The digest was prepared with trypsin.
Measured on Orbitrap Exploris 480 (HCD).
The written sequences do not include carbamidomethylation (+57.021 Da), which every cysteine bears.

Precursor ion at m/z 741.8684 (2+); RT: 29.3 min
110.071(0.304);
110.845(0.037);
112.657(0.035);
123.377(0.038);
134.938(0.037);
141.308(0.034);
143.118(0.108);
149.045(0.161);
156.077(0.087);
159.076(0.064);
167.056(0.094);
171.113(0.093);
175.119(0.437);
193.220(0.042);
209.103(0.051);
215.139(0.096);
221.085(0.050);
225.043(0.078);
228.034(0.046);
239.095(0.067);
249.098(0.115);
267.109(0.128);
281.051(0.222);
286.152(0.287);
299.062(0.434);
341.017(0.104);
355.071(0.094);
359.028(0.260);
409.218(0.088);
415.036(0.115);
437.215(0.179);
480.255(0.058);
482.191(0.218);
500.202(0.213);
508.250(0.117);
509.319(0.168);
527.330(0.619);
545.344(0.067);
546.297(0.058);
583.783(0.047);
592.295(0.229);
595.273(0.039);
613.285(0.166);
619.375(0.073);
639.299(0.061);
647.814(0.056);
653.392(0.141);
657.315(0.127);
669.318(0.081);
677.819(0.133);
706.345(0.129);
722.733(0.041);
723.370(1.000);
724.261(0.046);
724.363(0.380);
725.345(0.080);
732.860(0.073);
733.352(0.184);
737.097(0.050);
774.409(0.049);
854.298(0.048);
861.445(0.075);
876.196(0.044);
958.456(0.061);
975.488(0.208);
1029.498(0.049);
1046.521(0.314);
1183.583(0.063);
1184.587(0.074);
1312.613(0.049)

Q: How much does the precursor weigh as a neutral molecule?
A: 1481.722 Da, found by subtracting 1.00728 from the m/z and multiplying the difference by 2.

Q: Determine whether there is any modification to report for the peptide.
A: Nope.

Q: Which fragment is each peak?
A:
ion	m/z
y9	1046.521
immonium H	110.071
y10++	592.295
y8	975.488
precursor-NH3++	733.352
b4	437.215
y12++	706.345
b5	508.250
a2	143.118
b2	171.113
a4	409.218
y7	861.445
y10 isotope	1184.587
precursor-H2O++	732.860
y10	1183.583
y8-NH3	958.456
a5	480.255
y4	546.297
y11-H2O++	647.814
y9-NH3	1029.498
y6	774.409
y11	1312.613
y10-NH3++	583.783

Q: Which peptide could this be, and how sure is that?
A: AVEHANSIDRNEK
ID confidence: secure, 99%
Also possible: -